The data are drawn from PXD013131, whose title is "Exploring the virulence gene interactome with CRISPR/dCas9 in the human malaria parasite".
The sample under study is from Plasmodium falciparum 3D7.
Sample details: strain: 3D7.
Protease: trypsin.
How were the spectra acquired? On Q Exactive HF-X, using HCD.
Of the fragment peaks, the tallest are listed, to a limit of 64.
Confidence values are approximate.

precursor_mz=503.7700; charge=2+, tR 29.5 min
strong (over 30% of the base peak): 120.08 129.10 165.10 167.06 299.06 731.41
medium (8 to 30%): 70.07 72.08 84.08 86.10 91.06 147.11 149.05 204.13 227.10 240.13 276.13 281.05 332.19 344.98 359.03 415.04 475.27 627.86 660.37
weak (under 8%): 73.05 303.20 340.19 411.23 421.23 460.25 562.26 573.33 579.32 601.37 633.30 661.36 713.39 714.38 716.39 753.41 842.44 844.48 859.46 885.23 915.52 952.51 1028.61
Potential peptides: {"FQASLQNAK": 0.99}
Chemical formula: C44H71N13O14; Calculated mass: 1005.5243 Da; Mass error: +1.1 ppm; Share of listed intensity explained: 45%; Bonds covered: 7 of 8; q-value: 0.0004; Protein match: Small exported membrane protein 1 (PF3D7_0702400, Q8IC43); Protein positions: 115-123; Taxon: Plasmodium falciparum; Observed mass: 1005.525 Da; Order not shown by the fragments: N7-A8
Fragment ions:
  147.11 y1
  332.19 y3
  460.25 y4
  573.33 y5
  660.37 y6
  731.41 y7
  859.46 y8
  276.13 b2
  129.10 y1-H2O
  713.39 y7-H2O
  714.38 y7-NH3
  842.44 y8-NH3
  421.23 y8-H2O^2
  84.08 imm K-NH3
  86.10 imm L/I
  120.08 imm F